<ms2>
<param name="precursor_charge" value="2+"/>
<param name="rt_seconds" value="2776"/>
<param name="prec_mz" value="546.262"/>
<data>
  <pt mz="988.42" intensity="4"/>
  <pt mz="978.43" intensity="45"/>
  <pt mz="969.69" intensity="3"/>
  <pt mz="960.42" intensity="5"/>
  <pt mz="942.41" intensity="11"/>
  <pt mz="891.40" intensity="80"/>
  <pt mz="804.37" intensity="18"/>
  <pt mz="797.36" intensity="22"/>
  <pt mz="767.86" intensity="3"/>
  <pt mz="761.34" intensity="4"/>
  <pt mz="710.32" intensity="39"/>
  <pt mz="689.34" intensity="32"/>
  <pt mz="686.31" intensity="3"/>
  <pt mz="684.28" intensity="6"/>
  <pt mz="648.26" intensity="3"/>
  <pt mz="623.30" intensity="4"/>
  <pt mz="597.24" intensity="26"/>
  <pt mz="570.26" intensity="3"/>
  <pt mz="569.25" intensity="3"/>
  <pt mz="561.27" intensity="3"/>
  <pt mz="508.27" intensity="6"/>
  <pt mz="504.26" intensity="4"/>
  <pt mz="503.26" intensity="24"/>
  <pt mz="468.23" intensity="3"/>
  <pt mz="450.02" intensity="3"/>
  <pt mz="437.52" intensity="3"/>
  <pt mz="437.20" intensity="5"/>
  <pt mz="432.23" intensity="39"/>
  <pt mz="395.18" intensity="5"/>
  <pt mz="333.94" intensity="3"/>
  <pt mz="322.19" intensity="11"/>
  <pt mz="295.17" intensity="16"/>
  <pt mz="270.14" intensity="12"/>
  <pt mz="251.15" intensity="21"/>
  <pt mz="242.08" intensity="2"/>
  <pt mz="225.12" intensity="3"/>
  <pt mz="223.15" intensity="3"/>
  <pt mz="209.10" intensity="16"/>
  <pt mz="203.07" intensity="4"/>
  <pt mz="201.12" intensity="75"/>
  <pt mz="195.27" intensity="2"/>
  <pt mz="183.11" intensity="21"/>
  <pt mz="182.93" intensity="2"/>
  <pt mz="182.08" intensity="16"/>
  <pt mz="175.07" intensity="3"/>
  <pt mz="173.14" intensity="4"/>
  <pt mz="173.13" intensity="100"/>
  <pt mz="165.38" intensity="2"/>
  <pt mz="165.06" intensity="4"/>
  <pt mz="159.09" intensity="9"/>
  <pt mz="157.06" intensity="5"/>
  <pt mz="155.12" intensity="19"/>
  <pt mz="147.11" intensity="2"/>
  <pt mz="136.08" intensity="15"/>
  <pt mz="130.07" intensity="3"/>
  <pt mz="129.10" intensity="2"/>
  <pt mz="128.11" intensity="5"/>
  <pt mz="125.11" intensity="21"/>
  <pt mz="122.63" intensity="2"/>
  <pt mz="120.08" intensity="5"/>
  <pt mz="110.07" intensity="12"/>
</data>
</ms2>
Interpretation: LSSDWAHLY 99%
Mods: none | Chemical formula: C51H70N12O15 | Calculated monoisotopic mass: 1090.5084 Da | Explained intensity: 74% | Protein's organism: Homo sapiens | Observed mass: 1090.509 Da | Residues whose order the peaks leave open: none
Identified fragments: a2 at 173.13 | y7 at 891.40 | b2 at 201.12 | y8 at 978.43 | y3 at 432.23 | y5 at 689.34 | y4 at 503.26 | b7 at 797.36 | b2-H2O at 183.11 | int. HL at 251.15 | y6 at 804.37 | y2 at 295.17 | y1 at 182.08 | int. AH at 209.10 | imm Y at 136.08 | imm H at 110.07 | b3-H2O at 270.14 | int. AHL at 322.19 | imm W at 159.09 | int. SS-H2O at 157.06 | int. WAH at 395.18 | y8-H2O at 960.42 | y7-H2O^2+ at 437.20 | int. SD at 203.07 | int. HL-CO at 223.15 | int. SS at 175.07

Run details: The sample derives from Homo sapiens. Fragmentation technique: HCD.